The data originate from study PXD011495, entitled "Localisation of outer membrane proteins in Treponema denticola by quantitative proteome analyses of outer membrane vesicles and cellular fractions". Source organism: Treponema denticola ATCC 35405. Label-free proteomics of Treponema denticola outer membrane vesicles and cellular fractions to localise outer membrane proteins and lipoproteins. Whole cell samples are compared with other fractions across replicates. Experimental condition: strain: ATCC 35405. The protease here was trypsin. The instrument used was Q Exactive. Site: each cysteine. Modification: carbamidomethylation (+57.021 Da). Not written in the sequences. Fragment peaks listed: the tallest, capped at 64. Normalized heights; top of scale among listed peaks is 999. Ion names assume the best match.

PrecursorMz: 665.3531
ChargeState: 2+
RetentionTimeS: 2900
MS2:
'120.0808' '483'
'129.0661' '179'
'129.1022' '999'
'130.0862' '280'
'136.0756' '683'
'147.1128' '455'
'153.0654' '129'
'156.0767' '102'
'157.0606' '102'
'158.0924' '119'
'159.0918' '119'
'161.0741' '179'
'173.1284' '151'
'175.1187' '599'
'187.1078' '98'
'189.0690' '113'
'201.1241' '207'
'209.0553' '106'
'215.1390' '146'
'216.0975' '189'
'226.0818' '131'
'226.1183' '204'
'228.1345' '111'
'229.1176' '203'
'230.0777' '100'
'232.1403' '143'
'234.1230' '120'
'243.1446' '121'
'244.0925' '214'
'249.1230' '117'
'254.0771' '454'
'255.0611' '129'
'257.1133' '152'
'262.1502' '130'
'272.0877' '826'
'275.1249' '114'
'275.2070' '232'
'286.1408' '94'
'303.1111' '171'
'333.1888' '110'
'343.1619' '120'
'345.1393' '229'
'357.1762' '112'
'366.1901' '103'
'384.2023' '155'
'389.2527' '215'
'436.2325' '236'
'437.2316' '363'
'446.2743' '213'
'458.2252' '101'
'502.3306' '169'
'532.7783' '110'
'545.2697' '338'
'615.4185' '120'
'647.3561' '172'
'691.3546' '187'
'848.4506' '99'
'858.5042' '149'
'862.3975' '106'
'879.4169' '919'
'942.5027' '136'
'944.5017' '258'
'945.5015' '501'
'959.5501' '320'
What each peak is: 129.07 [a1]; 129.10 [y1-H2O]; 130.09 [y1-NH3]; 147.11 [y1]; 157.06 [b1]; 244.09 [a2]; 254.08 [b2-H2O]; 255.06 [b2-NH3]; 272.09 [b2]; 275.21 [y2]; 343.16 [a3]; 345.14 [internal-TNE]; 357.18 [internal-NEI]; 389.25 [y3]; 458.23 [internal-TNEI]; 502.33 [y4]; 615.42 [y5]; 858.50 [y7]; 959.55 [y8]
Rank 1: [Acetyl]-NDVTNEILNKK [more likely than not, 75%] / another sequence or form [less likely, 25%]
Observed mass: 1328.692 Da